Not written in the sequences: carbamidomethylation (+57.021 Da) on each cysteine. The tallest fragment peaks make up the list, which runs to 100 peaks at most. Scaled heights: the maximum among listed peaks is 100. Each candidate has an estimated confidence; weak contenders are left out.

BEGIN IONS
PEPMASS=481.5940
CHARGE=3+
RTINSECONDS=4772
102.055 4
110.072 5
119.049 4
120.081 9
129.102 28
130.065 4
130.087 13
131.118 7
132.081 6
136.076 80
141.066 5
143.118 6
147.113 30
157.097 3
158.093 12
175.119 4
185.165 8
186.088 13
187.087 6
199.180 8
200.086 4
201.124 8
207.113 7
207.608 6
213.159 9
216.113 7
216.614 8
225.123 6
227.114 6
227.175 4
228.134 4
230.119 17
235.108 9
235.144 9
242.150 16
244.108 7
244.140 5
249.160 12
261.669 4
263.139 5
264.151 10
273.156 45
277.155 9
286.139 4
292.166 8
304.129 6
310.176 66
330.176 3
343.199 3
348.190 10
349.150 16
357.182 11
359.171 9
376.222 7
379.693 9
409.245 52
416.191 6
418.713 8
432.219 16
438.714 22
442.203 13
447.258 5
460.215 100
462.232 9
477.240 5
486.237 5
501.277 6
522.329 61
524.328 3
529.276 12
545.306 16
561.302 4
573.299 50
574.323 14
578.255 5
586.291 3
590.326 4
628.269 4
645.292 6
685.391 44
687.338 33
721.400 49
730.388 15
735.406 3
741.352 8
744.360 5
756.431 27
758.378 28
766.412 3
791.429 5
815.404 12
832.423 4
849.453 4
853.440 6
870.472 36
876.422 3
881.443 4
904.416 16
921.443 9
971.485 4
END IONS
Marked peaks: {"y(1)": 147.113, "y(2)": 310.176, "y(3)": 409.245, "y(4)": 522.329, "y(4)²⁺": 261.669, "y(5)": 685.391, "y(5)²⁺": 343.199, "y(6)": 756.431, "y(7)": 870.472, "b(2)": 244.140, "b(3)": 359.171, "b(4)": 460.215, "b(5)": 573.299, "b(6)": 687.338, "b(7)": 758.378, "b(7)²⁺": 379.693, "b(8)": 921.443, "y(1)-H2O": 129.102, "y(1)-NH3": 130.087, "y(2)-H2O": 292.166, "y(7)-NH3": 853.440, "b(2)-NH3": 227.114, "b(4)-H2O": 442.203, "b(7)-NH3": 741.352, "b(8)-NH3": 904.416, "a(4)": 432.219, "a(5)": 545.306, "a(7)": 730.388, "int. NA-CO": 158.093, "int. IV-CO": 185.165, "int. NA": 186.088, "int. AY-CO": 207.113, "int. IV": 213.159, "int. IN": 228.134, "int. AY": 235.108, "int. VY-CO": 235.144, "int. YI-CO": 249.160, "int. VY": 263.139, "int. YI": 277.155, "int. AYI": 348.190, "int. NAY": 349.150, "int. YIV": 376.222, "int. AYIV": 447.258, "int. INAY": 462.232, "imm(Y)": 136.076}
Best match: SRDTINAYIVYK [almost certain]
Mods: none; Monoisotopic mass: 1441.7565 Da; Intensity explained: 68%; Backbone bonds with an ion: 10 of 11; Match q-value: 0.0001; Source protein: Nucleolar protein 12 (NOP12, Q08208); Protein positions: 231-242; Protein's organism: Saccharomyces cerevisiae; Precursor neutral mass: 1441.760 Da

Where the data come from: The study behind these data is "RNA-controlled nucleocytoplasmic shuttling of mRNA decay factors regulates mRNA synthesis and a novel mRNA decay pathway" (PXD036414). Taxon: Saccharomyces cerevisiae. Experimental condition: treatment: anti-FLAG pull-down (bait Xrn1-FLAG); extract: SDS-PAGE in-gel tryptic digest. Cleavage enzyme: trypsin. How were the spectra acquired? On Q Exactive, using HCD.